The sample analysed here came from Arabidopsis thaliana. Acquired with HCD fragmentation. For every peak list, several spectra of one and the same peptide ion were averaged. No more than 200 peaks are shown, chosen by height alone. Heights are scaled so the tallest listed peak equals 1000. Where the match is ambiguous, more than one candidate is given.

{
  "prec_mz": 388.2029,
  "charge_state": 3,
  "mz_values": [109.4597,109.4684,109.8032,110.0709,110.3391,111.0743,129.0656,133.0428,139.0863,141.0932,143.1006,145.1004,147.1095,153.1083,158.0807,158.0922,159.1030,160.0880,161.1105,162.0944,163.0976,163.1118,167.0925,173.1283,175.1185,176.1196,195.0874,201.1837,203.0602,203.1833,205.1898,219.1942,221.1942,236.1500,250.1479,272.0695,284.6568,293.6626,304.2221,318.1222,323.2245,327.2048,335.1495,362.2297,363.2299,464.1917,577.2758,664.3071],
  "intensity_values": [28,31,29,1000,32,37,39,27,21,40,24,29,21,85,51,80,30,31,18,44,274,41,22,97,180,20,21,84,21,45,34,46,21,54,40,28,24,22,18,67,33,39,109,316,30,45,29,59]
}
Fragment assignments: 175.1185 = y1; 335.1495 = y2; 464.1917 = y3; 577.2758 = y4; 664.3071 = y5; 362.2297 = b1; 250.1479 = b2++; 293.6626 = b3++; 158.0922 = y1-NH3; 318.1222 = y2-NH3; 284.6568 = b3-H2O++; 110.0709 = imm(H); 133.0428 = imm(C(cam)); 111.0743 = imm(H) 13C; 176.1196 = y1 13C; 363.2299 = b1 13C
Possible peptides:
#1 (itraq8)-GHSIEC(cam)R: high
Share of listed intensity explained: 59%; Backbone bonds with an ion: 6 of 6; From protein: Biotin carboxylase, chloroplastic (CAC2, O04983); Location: 404-410; Organism: Arabidopsis thaliana